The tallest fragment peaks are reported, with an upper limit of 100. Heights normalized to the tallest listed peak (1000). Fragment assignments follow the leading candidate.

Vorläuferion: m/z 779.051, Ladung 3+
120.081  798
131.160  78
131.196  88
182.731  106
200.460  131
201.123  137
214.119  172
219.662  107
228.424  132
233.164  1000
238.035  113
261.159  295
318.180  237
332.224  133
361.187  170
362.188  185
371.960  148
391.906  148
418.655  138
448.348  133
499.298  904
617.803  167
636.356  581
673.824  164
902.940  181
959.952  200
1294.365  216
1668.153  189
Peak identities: 120.081: F immonium, 233.164: a2, 261.159: b2, 318.180: b3, 499.298: y4, 636.356: y5, 959.952: y16++
Top hit: LFGVDIEEAQGFETYHPQVR [very likely]
Mods: none; Theoretical neutral mass: 2334.1281 Da; From protein: oligopeptidase A (THSYN_11230, A0A2K8U7T9); Protein positions: 370-389; Taxon: Candidatus Thiodictyon; Precursor neutral mass: 2334.131 Da

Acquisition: The specimen is from Candidatus Thiodictyon syntrophicum str. Cad16. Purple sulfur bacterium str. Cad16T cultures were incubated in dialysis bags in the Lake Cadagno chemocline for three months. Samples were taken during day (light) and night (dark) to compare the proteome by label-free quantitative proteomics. Sample conditions: strain: Cad16T; genome: GCA_002813775.1; material: cells from in situ dialysis bag culture; medium: autotrophic Pfennig's medium II; setting: Lake Cadagno chemocline, in situ. Proteins were cut into peptides with trypsin. Data were collected with HCD fragmentation on Q Exactive.